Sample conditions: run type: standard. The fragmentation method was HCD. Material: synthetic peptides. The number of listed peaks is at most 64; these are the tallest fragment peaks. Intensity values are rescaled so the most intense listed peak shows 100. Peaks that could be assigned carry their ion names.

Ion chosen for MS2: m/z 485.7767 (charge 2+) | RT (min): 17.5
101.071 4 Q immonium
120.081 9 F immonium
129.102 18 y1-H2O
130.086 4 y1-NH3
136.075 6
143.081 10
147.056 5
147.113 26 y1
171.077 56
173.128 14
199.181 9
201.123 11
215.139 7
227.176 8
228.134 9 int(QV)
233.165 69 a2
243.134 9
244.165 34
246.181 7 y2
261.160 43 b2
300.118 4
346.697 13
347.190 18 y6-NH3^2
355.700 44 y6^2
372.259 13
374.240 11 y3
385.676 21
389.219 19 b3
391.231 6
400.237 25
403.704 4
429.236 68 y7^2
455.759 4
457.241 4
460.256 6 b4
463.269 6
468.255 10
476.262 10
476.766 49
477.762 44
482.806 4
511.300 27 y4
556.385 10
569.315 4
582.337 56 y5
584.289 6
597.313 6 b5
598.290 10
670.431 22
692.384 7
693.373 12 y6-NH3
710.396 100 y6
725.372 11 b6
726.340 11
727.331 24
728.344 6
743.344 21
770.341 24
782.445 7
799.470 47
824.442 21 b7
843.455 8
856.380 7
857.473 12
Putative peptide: LFQAHQVK [0.99]
Modifications: none; Formula: C45H71N13O11; Calculated monoisotopic mass: 969.5396 Da; Precursor mass error: -0.8 ppm